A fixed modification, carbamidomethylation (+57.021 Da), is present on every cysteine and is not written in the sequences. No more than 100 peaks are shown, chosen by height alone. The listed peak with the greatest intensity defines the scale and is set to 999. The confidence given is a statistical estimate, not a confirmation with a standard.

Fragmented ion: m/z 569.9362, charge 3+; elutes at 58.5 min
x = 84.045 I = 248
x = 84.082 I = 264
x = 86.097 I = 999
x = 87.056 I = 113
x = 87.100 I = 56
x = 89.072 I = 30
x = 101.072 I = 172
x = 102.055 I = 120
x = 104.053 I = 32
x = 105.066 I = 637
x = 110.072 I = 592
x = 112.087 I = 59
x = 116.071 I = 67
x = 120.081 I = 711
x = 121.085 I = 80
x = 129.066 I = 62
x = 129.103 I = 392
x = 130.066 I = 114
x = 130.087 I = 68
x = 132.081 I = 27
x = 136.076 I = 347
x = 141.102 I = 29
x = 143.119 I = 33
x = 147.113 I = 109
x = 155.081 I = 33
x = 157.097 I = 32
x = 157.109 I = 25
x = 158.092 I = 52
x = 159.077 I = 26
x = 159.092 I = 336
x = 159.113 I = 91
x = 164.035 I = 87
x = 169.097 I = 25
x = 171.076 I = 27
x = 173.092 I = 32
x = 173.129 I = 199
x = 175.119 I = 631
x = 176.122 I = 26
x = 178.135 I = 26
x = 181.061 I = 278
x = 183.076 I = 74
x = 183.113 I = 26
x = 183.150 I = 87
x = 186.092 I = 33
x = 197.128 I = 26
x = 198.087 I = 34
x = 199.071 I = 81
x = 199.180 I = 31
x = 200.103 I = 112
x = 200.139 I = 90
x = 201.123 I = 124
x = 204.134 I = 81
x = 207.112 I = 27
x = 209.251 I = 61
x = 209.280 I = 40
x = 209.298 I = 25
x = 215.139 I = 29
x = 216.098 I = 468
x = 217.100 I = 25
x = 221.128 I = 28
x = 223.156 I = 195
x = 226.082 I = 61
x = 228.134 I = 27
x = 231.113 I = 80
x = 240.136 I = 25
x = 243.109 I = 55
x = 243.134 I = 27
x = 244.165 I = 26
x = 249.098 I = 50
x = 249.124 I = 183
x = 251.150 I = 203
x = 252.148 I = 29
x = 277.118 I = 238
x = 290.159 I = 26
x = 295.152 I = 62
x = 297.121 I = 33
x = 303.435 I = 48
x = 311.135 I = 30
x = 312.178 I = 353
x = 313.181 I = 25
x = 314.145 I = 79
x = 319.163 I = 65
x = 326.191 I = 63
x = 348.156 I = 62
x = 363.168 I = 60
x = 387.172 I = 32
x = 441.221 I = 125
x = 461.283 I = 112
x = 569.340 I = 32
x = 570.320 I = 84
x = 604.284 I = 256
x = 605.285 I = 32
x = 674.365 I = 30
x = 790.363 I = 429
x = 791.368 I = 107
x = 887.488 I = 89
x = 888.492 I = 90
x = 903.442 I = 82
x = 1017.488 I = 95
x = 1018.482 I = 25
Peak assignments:
m/z 175.119: y1 +R
m/z 312.178: y2 +H
m/z 441.221: y3 +E
m/z 604.284: y4 +Y
m/z 790.363: y5 +W
m/z 903.442: y6 +I
m/z 1017.488: y7 +N
m/z 216.098: b2 +SQ
m/z 363.168: b3 +F
m/z 157.109: y1-H2O
m/z 158.092: y1-NH3
m/z 295.152: y2-NH3
m/z 387.172: y5-NH3++
m/z 198.087: b2-H2O
m/z 199.071: b2-NH3
m/z 200.103: int(AQ)
m/z 200.139: int(NI-CO)
m/z 228.134: int(NI)
m/z 243.109: int(QN)
m/z 249.124: int(FE-CO)
m/z 277.118: int(FE)
m/z 314.145: int(AQN)
m/z 348.156: int(FEA)
m/z 84.045: immonium E-H2O
m/z 86.097: immonium L/I
m/z 87.056: immonium N
m/z 101.072: immonium Q
m/z 102.055: immonium E
m/z 110.072: immonium H
m/z 112.087: immonium R-NH3
m/z 120.081: immonium F
m/z 136.076: immonium Y
m/z 159.092: immonium W
m/z 87.100: immonium L/I M+1
m/z 121.085: immonium F M+1
m/z 176.122: y1 M+1
m/z 217.100: b2 M+1
m/z 313.181: y2 M+1
m/z 605.285: y4 M+1
m/z 791.368: y5 M+1
Candidates:
1. SQFEAQNIWYEHR (prob. 99%)
Modified residues: none
Molecular formula: C77H106N22O23
Calculated monoisotopic mass: 1706.7801 Da
Intensity explained: 61%
Bonds covered: 9 of 12
Protein: Isocitrate dehydrogenase [NADP] (IDH1, A0ABI7YFB6)
Species: Felis catus
Order taken from the database: S1-Q2, E4-Q6

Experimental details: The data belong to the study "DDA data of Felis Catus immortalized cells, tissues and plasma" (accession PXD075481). The sample was sourced from Felis catus. Sample details: material: brain tissue; health: healthy. Cleavage enzyme: trypsin. MS/MS on Q Exactive HF, fragmentation by HCD.